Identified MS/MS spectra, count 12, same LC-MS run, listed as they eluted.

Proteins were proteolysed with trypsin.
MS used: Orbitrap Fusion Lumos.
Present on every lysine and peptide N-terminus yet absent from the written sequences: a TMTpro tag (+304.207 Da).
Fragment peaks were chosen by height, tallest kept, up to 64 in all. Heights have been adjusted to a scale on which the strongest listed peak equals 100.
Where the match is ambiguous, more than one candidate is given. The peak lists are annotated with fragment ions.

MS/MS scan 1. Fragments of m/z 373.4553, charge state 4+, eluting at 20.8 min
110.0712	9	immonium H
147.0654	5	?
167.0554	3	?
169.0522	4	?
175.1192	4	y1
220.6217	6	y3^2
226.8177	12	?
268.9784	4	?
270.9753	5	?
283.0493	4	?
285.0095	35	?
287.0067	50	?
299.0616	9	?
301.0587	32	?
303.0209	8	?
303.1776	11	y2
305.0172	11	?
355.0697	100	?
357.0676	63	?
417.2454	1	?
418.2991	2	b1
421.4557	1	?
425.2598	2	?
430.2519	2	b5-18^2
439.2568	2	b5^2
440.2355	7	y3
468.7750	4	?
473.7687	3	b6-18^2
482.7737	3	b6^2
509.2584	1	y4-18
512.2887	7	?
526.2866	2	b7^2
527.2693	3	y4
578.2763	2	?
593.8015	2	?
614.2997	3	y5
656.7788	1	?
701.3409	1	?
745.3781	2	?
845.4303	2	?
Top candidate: LRDTSSSHQR
Probability correct: 0.90
Precursor error: -0.1 ppm; Explained intensity: 14%; Bond coverage: 6 of 9

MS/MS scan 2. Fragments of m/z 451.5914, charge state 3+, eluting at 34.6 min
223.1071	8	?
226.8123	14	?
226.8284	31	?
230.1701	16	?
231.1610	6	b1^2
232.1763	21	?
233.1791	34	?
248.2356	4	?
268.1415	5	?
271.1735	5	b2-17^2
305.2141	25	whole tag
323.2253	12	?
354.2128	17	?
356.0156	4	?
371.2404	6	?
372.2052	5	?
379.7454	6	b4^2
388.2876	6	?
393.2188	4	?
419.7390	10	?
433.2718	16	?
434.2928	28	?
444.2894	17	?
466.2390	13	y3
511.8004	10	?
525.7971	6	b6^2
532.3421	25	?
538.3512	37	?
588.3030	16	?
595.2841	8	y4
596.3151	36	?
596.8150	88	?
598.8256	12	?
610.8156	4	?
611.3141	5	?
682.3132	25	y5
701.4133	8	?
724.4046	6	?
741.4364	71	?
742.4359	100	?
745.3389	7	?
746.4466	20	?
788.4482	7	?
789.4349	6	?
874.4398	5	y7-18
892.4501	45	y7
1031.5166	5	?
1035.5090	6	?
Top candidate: RPLSEYQR
Probability correct: 0.90
Precursor error: -0.7 ppm; Explained intensity: 16%; Bond coverage: 5 of 7

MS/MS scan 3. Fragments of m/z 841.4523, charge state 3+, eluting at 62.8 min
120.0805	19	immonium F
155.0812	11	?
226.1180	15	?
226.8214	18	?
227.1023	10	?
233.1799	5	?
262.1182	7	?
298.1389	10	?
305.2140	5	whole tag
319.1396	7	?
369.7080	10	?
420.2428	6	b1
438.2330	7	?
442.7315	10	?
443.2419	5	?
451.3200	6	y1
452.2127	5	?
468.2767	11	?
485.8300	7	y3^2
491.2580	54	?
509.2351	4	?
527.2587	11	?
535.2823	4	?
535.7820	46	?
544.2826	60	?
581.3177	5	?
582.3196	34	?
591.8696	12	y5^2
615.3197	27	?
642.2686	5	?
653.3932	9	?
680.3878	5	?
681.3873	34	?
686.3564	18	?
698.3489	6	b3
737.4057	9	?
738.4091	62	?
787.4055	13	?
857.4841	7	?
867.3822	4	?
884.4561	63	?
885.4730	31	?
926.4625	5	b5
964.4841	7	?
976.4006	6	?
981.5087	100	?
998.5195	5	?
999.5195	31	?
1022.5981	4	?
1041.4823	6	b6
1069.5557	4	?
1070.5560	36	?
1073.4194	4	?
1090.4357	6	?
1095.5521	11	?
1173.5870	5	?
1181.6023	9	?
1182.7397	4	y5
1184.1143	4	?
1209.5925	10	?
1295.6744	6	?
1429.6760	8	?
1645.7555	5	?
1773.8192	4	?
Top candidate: DMFLDDQGNPDSKK
Probability correct: 0.90
Precursor error: +1.8 ppm; Explained intensity: 8%; Bond coverage: 7 of 13

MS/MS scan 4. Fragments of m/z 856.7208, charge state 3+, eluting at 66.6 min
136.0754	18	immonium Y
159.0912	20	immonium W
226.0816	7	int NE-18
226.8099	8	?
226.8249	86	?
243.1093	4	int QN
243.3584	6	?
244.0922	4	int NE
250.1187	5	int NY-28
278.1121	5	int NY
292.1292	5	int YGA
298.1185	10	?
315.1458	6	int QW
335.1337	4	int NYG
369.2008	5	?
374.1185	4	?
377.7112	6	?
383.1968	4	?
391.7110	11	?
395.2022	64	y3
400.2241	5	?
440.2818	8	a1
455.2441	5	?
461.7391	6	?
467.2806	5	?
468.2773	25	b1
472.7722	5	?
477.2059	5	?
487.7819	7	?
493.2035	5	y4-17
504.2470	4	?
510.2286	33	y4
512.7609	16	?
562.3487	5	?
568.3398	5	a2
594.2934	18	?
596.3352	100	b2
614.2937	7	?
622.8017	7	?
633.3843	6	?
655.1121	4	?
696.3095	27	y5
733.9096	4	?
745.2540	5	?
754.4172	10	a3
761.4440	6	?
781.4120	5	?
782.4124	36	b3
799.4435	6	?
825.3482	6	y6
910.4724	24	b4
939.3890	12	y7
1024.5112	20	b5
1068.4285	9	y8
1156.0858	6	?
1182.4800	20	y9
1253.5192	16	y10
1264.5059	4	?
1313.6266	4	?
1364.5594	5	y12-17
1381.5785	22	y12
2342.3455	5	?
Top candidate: YQWQNYGAANENEWDGYR
Probability correct: 0.99
Precursor error: -0.8 ppm; Explained intensity: 65%; Bond coverage: 14 of 17

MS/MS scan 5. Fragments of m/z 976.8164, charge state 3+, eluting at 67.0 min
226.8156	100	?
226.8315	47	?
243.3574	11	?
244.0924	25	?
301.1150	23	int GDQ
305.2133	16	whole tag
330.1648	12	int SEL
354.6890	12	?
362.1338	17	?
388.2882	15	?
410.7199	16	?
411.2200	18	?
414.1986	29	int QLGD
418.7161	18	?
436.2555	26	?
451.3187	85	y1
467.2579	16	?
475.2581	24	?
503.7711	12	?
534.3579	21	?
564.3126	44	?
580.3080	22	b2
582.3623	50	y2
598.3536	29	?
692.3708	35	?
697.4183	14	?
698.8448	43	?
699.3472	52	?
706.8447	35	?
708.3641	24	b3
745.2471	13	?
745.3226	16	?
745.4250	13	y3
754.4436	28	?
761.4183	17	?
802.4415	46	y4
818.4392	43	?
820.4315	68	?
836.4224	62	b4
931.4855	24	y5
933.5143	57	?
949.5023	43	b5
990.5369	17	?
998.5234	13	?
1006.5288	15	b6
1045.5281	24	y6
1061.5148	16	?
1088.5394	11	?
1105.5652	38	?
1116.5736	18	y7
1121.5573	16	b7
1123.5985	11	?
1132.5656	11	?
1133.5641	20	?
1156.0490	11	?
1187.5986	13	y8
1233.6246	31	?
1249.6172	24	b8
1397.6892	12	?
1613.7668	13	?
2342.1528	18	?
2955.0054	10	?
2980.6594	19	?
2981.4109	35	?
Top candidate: M(ox)QQQLGDQYSELAANEGYMK
Probability correct: 0.99
Precursor error: -0.6 ppm; Explained intensity: 33%; Bond coverage: 15 of 19

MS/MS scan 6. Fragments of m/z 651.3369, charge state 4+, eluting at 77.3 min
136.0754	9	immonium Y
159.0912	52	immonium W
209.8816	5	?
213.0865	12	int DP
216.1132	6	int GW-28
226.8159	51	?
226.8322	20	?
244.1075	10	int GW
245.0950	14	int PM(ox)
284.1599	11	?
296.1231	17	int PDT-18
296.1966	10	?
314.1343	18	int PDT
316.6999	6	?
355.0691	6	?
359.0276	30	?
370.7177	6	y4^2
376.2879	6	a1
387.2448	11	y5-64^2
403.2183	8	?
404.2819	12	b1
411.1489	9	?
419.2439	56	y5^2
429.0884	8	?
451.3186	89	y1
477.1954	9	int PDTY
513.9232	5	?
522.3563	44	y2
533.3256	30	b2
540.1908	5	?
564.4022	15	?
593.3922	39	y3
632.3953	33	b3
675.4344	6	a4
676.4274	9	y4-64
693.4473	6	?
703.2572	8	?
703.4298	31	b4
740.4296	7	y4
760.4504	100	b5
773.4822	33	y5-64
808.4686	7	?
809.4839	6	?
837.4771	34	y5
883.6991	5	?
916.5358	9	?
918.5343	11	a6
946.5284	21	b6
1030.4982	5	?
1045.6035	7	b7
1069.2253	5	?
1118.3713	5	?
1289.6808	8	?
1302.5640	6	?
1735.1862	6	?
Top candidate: VEVAGWVEDPDTYPM(ox)AAK
Probability correct: 0.99
Precursor error: -3.7 ppm; Explained intensity: 73%; Bond coverage: 12 of 17

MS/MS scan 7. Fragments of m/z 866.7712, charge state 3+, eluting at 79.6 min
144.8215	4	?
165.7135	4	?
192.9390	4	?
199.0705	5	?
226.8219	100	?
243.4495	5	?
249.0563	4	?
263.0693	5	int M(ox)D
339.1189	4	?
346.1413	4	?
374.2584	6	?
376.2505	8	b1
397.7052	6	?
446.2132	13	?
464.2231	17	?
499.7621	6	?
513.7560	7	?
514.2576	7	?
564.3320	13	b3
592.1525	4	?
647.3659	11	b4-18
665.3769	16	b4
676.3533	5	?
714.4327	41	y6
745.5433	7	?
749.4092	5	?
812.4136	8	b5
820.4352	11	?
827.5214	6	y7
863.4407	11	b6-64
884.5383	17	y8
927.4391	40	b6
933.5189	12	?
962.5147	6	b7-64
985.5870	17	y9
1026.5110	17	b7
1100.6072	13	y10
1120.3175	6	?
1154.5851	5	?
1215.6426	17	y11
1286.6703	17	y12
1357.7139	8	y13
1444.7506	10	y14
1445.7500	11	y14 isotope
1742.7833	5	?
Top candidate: ASTTM(ox)DVQSAADDTGLPMLVVR
Probability correct: 0.99
Precursor error: -3.2 ppm; Explained intensity: 53%; Bond coverage: 15 of 21

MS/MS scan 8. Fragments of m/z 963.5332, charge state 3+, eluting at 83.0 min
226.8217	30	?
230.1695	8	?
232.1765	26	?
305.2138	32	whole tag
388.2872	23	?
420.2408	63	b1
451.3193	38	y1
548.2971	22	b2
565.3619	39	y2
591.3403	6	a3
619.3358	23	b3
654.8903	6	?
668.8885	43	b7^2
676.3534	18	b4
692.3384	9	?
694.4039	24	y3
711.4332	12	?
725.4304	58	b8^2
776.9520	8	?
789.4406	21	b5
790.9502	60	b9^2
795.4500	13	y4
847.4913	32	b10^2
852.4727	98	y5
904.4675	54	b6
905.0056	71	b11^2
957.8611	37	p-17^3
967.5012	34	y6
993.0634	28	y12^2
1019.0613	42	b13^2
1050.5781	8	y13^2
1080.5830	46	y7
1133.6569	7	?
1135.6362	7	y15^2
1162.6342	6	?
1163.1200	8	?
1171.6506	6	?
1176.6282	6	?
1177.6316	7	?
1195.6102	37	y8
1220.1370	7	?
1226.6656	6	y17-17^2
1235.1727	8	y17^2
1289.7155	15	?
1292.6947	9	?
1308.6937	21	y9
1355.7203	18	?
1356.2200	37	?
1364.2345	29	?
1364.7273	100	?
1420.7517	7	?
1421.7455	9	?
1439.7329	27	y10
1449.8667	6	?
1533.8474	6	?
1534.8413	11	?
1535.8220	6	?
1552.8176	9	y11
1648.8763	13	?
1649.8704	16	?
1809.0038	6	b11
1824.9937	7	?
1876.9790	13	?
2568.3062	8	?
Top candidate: DQAGIDKIMIDLDGTENK
Probability correct: 0.99
Precursor error: -0.2 ppm; Explained intensity: 68%; Bond coverage: 17 of 17

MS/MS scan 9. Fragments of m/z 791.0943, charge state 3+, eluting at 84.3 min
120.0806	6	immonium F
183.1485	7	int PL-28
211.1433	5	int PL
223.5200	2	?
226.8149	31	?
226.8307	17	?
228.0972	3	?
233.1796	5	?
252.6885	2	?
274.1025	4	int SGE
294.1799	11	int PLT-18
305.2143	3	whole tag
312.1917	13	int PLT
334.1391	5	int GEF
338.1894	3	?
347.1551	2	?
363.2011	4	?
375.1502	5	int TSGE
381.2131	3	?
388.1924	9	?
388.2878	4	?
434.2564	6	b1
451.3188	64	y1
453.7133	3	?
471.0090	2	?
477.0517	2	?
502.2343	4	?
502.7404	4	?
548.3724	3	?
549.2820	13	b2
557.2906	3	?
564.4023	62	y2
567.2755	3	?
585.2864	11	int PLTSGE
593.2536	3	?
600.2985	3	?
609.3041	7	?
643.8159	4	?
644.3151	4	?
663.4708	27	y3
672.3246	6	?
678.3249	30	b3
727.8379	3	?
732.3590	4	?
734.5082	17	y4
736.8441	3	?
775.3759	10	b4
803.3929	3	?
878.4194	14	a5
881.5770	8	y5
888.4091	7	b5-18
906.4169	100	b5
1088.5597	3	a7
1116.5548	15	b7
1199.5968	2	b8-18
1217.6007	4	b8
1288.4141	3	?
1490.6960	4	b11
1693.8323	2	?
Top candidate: EDEPMPLTSGEFAVLK
Probability correct: 0.99
Precursor error: -1.1 ppm; Explained intensity: 75%; Bond coverage: 12 of 15

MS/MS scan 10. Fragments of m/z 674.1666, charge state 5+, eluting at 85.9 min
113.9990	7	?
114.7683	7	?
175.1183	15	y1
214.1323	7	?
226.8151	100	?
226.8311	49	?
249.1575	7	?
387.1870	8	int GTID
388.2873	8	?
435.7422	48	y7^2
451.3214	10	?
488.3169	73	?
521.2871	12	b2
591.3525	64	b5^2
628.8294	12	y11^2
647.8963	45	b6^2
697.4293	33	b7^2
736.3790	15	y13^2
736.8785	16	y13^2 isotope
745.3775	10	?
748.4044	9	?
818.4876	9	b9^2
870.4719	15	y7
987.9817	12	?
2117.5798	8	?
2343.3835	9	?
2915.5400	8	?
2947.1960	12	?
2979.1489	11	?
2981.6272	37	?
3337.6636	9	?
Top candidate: TDLDKLVIEMETNGTIDPEEAIRR
Probability correct: 0.90
Precursor error: -0.9 ppm; Explained intensity: 43%; Bond coverage: 9 of 23

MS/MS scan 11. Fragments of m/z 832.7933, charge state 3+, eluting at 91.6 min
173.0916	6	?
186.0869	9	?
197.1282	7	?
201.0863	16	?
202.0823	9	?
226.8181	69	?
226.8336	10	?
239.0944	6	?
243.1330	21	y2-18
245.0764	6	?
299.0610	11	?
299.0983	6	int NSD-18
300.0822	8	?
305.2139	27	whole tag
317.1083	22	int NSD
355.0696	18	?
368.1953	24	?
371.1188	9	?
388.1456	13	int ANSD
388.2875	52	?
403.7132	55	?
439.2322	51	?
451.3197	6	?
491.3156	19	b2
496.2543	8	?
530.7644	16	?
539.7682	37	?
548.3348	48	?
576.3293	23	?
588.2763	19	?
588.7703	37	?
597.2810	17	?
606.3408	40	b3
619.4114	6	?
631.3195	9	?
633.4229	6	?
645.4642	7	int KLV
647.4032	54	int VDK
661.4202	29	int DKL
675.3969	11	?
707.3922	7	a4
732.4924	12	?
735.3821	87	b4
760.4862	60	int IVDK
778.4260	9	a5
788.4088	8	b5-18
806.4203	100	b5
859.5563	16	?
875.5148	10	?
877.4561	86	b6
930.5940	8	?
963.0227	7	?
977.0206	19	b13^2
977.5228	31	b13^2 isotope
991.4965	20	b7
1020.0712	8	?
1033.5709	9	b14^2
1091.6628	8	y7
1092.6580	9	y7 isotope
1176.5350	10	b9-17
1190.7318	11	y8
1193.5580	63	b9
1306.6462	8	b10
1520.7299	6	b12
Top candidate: SVDEAANSDIVDKLVAEL
Probability correct: 0.99
Precursor error: -1.4 ppm; Explained intensity: 54%; Bond coverage: 12 of 17

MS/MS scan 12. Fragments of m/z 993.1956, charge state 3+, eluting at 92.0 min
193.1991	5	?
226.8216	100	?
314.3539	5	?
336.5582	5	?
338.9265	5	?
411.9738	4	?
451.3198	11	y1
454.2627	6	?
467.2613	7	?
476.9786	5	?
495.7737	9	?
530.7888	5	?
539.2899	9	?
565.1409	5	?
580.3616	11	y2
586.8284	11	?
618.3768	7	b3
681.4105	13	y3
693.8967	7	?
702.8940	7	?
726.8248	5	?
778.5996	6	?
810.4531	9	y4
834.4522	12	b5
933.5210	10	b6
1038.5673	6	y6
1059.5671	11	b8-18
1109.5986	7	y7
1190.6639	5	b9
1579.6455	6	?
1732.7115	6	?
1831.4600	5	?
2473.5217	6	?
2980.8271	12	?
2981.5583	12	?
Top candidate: ELASEVGSLLTYEATADLETEK
Probability correct: 0.90
Precursor error: -0.9 ppm; Explained intensity: 29%; Bond coverage: 10 of 21